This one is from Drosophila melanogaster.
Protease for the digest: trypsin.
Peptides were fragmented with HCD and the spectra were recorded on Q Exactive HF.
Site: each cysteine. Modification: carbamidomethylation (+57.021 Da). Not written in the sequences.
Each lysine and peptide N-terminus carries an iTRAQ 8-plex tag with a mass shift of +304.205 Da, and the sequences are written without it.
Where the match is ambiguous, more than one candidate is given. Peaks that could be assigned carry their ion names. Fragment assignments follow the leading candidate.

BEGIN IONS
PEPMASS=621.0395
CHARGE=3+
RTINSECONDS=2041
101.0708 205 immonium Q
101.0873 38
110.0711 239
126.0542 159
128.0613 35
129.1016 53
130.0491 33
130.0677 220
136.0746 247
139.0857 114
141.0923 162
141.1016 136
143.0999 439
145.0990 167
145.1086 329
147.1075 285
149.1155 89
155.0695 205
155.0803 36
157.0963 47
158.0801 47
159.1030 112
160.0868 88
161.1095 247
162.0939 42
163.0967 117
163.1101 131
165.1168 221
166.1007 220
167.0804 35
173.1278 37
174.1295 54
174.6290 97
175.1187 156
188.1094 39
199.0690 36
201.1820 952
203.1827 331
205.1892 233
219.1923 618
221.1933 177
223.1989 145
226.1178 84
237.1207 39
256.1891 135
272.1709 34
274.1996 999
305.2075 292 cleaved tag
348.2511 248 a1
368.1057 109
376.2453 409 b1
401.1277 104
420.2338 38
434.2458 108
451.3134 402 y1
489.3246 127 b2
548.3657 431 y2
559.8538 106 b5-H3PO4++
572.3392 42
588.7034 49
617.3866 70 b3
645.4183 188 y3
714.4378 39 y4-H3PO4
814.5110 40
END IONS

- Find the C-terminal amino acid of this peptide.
  Lysine [K].

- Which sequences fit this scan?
    ALQKS[Phospho]PPK 99%

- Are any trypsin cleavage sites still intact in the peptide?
  1; cleavage was missed after K4.